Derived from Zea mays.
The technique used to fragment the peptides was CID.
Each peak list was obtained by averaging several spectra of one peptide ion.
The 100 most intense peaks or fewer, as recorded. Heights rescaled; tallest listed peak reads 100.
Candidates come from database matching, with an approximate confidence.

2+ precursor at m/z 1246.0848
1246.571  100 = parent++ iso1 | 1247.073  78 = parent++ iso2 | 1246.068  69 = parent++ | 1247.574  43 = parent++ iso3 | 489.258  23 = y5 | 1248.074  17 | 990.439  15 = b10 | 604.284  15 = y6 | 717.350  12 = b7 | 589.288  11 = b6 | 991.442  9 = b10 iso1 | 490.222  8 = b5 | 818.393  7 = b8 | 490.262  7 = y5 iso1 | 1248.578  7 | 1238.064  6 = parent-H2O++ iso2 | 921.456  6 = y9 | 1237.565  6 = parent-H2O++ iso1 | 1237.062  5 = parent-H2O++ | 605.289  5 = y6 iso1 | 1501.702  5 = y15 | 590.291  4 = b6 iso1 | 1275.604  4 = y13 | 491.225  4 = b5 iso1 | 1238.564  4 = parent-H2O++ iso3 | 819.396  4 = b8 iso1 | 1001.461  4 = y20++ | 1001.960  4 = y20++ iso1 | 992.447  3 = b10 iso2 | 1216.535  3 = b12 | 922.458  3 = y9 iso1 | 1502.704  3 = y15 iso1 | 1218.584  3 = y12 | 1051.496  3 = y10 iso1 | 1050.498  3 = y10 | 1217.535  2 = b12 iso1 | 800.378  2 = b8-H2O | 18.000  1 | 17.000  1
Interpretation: ADGFVVQTGDPEGPAEGFIDPSTGK
Probability: 0.90
Modifications: none | Calculated monoisotopic mass: 2490.1551 Da | Bonds covered: 11 of 24 | Order not shown by the fragments: A1-V5, G9-D10, P11-E12, P14-A15, G17-I19, P21-K25